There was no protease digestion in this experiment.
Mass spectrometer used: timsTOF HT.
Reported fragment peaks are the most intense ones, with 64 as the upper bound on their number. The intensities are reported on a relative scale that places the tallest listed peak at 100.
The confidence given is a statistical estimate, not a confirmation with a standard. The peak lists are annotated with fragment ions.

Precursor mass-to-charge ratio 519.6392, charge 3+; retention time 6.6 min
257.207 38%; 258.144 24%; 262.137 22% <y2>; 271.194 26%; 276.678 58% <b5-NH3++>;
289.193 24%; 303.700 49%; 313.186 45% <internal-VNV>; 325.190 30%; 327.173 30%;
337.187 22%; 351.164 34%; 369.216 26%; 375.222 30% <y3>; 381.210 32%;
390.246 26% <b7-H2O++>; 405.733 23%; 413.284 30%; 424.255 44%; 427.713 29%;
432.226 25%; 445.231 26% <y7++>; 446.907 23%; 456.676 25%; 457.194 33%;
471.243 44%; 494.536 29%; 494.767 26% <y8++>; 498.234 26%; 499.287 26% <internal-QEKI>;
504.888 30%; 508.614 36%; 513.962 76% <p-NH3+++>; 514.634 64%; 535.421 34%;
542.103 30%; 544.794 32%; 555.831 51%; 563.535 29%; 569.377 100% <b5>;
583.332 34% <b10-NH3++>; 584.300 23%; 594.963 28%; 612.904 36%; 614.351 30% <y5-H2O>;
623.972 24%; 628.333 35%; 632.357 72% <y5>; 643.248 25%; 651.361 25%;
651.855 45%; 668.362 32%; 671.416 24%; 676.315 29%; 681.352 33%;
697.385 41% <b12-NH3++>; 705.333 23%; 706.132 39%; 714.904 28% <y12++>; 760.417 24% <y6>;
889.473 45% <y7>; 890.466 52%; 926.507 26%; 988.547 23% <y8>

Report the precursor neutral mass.
It is 1555.896 Da, since (m/z − 1.00728) × 3 gives that value.

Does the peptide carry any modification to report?
None.

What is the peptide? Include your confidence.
{"KKVNVVEQEKIDK": "very high, 99%"}

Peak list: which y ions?
y2, y3, y5, y6, y7, y8 and y12.

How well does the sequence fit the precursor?
Referenced to the computed m/z of 519.6384, the error is +1.5 ppm.

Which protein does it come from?
Alpha-enolase (Eno1, P17182), residues 80 to 92; number of other genes with the same peptide: 1.

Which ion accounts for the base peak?
m/z 569.377 = b5; the first 5 residues (KKVNV), charge 1+.